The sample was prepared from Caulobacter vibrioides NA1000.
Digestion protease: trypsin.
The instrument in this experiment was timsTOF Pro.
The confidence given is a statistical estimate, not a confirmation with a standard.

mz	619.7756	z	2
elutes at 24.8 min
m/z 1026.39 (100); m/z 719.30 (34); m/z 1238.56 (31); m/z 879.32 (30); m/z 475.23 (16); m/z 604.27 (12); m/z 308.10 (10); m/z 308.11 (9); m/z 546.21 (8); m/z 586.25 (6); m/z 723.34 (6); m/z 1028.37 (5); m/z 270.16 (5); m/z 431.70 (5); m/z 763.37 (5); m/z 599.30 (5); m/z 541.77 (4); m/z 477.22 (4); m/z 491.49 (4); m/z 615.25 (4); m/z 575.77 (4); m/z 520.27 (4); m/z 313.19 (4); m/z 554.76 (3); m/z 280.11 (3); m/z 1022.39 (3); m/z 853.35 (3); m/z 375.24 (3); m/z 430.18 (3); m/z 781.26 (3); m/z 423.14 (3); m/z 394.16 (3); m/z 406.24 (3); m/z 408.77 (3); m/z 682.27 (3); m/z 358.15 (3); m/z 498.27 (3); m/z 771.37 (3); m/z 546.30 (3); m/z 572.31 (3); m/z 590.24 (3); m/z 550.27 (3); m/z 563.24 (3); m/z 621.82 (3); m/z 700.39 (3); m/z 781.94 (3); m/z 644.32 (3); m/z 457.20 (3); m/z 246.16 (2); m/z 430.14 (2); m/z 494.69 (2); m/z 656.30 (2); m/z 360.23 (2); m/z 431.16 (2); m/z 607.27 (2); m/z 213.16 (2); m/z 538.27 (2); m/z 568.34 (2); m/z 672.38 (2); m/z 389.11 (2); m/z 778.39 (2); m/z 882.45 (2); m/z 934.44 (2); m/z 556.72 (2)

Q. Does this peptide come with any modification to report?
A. Yes, specifically carbamidomethylation on C4.

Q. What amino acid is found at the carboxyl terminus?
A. It is arginine (R).

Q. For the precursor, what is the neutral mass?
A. Computed: 1237.537 Da. Method: (m/z − 1.00728) × 2.

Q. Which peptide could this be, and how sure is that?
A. LVFC(+57.02)DEGGDAR - almost certain, 99%

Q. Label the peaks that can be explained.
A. [(213.16, "b2"), (246.16, "y2"), (280.11, "int FC(+57.02)-CO"), (308.11, "int FC(+57.02)"), (360.23, "b3"), (423.14, "int FC(+57.02)D"), (431.16, "y8-H2O^2"), (475.23, "y5"), (520.27, "b4"), (563.24, "y10^2"), (586.25, "y6-H2O"), (604.27, "y6"), (719.30, "y7"), (879.32, "y8"), (1026.39, "y9"), (1238.56, "p")]

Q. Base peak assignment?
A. mz=1026.39; ion=y9; description=the last 9 residues (FCDEGGDAR), charge 1+

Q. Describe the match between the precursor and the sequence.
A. theoretical_mz=619.7771; error=-2.5 ppm.

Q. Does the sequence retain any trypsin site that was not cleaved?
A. It has none.

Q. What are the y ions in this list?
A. y2, y5, y6, y7, y8, y9 and y10.